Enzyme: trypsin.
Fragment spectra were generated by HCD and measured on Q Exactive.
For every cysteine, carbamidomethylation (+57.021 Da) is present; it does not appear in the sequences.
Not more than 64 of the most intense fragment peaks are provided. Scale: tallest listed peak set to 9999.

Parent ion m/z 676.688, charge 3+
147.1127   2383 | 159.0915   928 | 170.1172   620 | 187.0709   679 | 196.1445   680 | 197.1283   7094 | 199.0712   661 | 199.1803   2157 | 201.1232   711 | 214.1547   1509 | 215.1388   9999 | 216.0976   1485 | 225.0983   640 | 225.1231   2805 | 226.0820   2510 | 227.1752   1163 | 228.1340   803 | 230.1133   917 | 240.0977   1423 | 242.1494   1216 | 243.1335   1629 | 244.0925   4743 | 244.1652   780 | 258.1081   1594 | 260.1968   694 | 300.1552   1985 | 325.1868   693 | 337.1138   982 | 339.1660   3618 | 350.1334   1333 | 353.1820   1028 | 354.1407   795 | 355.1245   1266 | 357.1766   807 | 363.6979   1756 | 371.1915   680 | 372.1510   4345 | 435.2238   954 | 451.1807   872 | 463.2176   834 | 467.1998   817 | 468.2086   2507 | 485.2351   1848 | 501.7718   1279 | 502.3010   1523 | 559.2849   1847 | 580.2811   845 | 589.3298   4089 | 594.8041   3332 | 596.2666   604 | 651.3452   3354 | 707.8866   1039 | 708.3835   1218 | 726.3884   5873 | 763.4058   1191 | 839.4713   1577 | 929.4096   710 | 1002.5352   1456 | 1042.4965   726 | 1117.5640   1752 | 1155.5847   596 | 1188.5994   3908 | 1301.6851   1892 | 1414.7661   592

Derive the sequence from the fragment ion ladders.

The precursor has m/z 676.688 and charge 3+, which gives a neutral mass of 2027.042 Da.

Reading the y ions from the C-terminus, with water plus a proton (19.018) as the start:
y1 147.1127: +128.0949 = K
y2 260.1968: +113.0841 = L/I
y 502.3010: +242.1042 = a gap (could be N + Q, in either order)
y 589.3298: +87.0288 = S
y 726.3884: +137.0586 = H
y 839.4713: +113.0829 = L/I
y 1002.5352: +163.0639 = Y
y 1117.5640: +115.0288 = D
y 1188.5994: +71.0354 = A
y 1301.6851: +113.0857 = L/I
y 1414.7661: +113.0810 = L/I
Whole peptide (MH+) minus the last y ion: 613.28 = an unassigned stretch

Stepping through the b ions from the N-terminus, beginning from a proton (1.007):
b2 243.1335: +242.1262 = a gap (could be E + L/I, or K + N, in either order)
b3 357.1766: +114.0431 = N

The complement of y 1414.7661 lies 257.11 from b 357.1766: a gap (could be A + W, or E + Q, in either order)

These steps get as far as [242.1262 Da]N[257.11 Da]LLADYLHS[242.1042 Da]LK, leaving the gaps open. Any L could be I.

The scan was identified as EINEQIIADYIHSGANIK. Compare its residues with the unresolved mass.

EI accounts for the 242.1262 gap (calc. 242.127).
EQ accounts for the 257.11 gap (calc. 257.101).
GAN accounts for the 242.1042 gap (calc. 242.102).
Calculated mass 2027.032 Da; observed 2027.042 Da.

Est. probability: 99%
Fragment annotation:
* 215.1388 = a2
* 726.3884 = y7
* 244.0925 = NE internal
* 372.1510 = NEQ internal
* 589.3298 = y6
* 1188.5994 = y11
* 339.1660 = b3-H2O
* 651.3452 = y12 2+
* 594.8041 = y11 2+
* 225.1231 = b2-H2O
* 226.0820 = NE-H2O internal
* 468.2086 = b4-H2O
* 147.1127 = y1
* 199.1803 = II-CO internal
* 300.1552 = IAD internal
* 1301.6851 = y12
* 485.2351 = INEQ internal
* 559.2849 = y10 2+
* 363.6979 = y7 2+
* 1117.5640 = y10
* 243.1335 = b2
* 258.1081 = EQ internal
* 839.4713 = y8
* 502.3010 = y5
* 214.1547 = QI-CO internal
* 216.0976 = SGA internal
* 1002.5352 = y9
* 240.0977 = EQ-H2O internal
* 350.1334 = ADY internal
* 501.7718 = y9 2+
* 708.3835 = y7-H2O
* 242.1494 = QI internal
* 763.4058 = y14-NH3 2+
* 227.1752 = II internal
* 707.8866 = y13 2+
* 353.1820 = EQI-H2O internal
* 230.1133 = EQ-CO internal
* 463.2176 = IADY internal
* 357.1766 = b3
* 228.1340 = IN internal
* 354.1407 = NEQ-H2O internal
* 260.1968 = y2
* 371.1915 = EQI internal
* 187.0709 = AD internal
* 225.0983 = HS internal
* 596.2666 = b5-H2O
* 1414.7661 = y13